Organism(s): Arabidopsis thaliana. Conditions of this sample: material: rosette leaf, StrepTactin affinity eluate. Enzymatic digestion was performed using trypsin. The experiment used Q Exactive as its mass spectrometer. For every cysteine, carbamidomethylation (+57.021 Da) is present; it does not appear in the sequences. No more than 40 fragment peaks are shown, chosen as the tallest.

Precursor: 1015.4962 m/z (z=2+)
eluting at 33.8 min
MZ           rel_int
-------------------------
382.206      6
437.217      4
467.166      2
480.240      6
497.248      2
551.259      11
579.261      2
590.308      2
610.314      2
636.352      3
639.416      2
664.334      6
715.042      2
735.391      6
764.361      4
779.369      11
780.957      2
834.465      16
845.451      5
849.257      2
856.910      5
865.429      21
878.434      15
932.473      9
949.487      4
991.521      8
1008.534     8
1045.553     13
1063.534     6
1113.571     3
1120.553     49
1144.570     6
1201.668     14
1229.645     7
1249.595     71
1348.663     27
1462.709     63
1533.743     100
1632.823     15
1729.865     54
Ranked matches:
  WNPVANVEGNDVWNFLR	0.99
Formula: C93H132N26O26
Theoretical neutral mass: 2028.9806 Da
Stretches of unproven order: W1-N2, W13-R17
What each peak is: 382.206 [internal NPVA] | 497.248 [b4] | 551.259 [b5-NH3] | 610.314 [internal PVANVE] | 735.391 [y5] | 834.465 [y6] | 865.429 [y15^2] | 949.487 [y7] | 1063.534 [y8] | 1120.553 [y9] | 1249.595 [y10] | 1348.663 [y11] | 1462.709 [y12] | 1533.743 [y13] | 1632.823 [y14] | 1729.865 [y15]